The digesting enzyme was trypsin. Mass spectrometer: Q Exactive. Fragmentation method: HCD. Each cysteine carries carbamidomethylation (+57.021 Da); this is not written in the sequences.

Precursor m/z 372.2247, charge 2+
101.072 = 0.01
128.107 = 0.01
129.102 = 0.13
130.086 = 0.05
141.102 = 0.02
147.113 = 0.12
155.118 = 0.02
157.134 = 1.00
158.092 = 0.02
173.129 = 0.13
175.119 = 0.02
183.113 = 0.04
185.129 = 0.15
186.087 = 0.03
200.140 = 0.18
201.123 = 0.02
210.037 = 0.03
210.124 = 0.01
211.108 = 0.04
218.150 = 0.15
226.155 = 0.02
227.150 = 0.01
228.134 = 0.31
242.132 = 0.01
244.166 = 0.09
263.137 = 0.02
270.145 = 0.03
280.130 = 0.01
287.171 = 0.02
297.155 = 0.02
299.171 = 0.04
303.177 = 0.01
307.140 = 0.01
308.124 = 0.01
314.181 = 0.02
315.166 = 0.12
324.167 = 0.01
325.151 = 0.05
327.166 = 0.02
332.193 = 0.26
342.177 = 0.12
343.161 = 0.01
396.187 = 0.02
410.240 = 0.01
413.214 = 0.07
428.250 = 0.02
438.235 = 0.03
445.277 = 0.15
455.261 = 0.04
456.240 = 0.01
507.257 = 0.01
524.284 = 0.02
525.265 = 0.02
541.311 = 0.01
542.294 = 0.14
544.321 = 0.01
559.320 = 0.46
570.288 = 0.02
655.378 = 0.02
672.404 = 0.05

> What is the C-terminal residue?
Residue: lysine (K).

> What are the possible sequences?
ALNLNAK
Confidence in the match: confident, 99%

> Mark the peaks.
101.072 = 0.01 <unassigned>
128.107 = 0.01 <unassigned>
129.102 = 0.13 <y1-H2O>
130.086 = 0.05 <y1-NH3>
141.102 = 0.02 <unassigned>
147.113 = 0.12 <y1>
155.118 = 0.02 <unassigned>
157.134 = 1.00 <a2>
158.092 = 0.02 <NA-CO internal>
173.129 = 0.13 <unassigned>
175.119 = 0.02 <unassigned>
183.113 = 0.04 <unassigned>
185.129 = 0.15 <b2>
186.087 = 0.03 <NA internal>
200.140 = 0.18 <y2-H2O>
201.123 = 0.02 <y2-NH3>
210.037 = 0.03 <unassigned>
210.124 = 0.01 <unassigned>
211.108 = 0.04 <unassigned>
218.150 = 0.15 <y2>
226.155 = 0.02 <unassigned>
227.150 = 0.01 <unassigned>
228.134 = 0.31 <LN internal>
242.132 = 0.01 <unassigned>
244.166 = 0.09 <unassigned>
263.137 = 0.02 <unassigned>
270.145 = 0.03 <unassigned>
280.130 = 0.01 <unassigned>
287.171 = 0.02 <unassigned>
297.155 = 0.02 <unassigned>
299.171 = 0.04 <b3>
303.177 = 0.01 <unassigned>
307.140 = 0.01 <unassigned>
308.124 = 0.01 <unassigned>
314.181 = 0.02 <y3-H2O>
315.166 = 0.12 <y3-NH3>
324.167 = 0.01 <unassigned>
325.151 = 0.05 <unassigned>
327.166 = 0.02 <unassigned>
332.193 = 0.26 <y3>
342.177 = 0.12 <NLN internal>
343.161 = 0.01 <unassigned>
396.187 = 0.02 <unassigned>
410.240 = 0.01 <unassigned>
413.214 = 0.07 <NLNA internal>
428.250 = 0.02 <y4-NH3>
438.235 = 0.03 <unassigned>
445.277 = 0.15 <y4>
455.261 = 0.04 <LNLN internal>
456.240 = 0.01 <unassigned>
507.257 = 0.01 <unassigned>
524.284 = 0.02 <unassigned>
525.265 = 0.02 <unassigned>
541.311 = 0.01 <unassigned>
542.294 = 0.14 <y5-NH3>
544.321 = 0.01 <unassigned>
559.320 = 0.46 <y5>
570.288 = 0.02 <unassigned>
655.378 = 0.02 <y6-NH3>
672.404 = 0.05 <y6>

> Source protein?
EF-hand domain-containing protein (BOX15_Mlig012703g3, A0A267H0I8), residues 78 to 84 (shared; other genes: 2).

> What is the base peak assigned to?
m/z 157.134 represents a2, namely the first 2 residues (AL), charge 1+, minus CO.

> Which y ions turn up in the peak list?
y1, y2, y3, y4, y5 and y6.

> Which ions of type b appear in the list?
b2 and b3.